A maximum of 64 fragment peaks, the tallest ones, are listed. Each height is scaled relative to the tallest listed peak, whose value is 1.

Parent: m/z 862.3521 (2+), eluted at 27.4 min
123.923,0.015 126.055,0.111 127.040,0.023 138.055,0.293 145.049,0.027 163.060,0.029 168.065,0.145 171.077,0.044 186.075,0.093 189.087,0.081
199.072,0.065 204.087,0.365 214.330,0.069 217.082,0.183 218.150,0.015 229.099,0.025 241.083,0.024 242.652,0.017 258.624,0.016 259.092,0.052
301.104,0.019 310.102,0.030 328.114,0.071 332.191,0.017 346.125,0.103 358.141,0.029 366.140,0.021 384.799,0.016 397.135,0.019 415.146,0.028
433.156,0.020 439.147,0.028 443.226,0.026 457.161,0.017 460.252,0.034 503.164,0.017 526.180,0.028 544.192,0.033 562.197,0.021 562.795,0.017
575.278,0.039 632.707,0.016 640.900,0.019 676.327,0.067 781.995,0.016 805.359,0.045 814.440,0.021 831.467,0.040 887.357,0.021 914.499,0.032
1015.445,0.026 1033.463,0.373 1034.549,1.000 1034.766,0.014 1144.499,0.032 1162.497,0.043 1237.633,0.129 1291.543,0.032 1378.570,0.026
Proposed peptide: SEESEEPMETDQNAK (0.99)
PTMs: none | Calculated monoisotopic mass: 1722.6890 Da | Backbone bonds with an ion: 11 of 14 | Species: Mus musculus | Measured neutral mass: 1722.690 Da | Order not fixed by the main ion series: S1-E2, P7-M8, A14-K15
Identified fragments:
m/z 189.087: a2
m/z 199.072: b2-18
m/z 217.082: b2
m/z 218.150: y2
m/z 328.114: b3-18
m/z 332.191: y3
m/z 346.125: b3
m/z 358.141: internal-EPM
m/z 415.146: b4-18
m/z 433.156: b4
m/z 443.226: y4-17
m/z 460.252: y4
m/z 544.192: b5-18
m/z 562.197: b5
m/z 575.278: y5
m/z 676.327: y6
m/z 805.359: y7
m/z 1015.445: y9-18
m/z 1033.463: y9
m/z 1144.499: y10-18
m/z 1162.497: y10
m/z 1291.543: y11
m/z 1378.570: y12

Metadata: Species in the dataset: Bos taurus and Mus musculus. Conditions of this sample: material: retina serial section; section number: 4. Proteins were cut into peptides with trypsin. Instrument used: Q Exactive HF. Fragmentation used: HCD.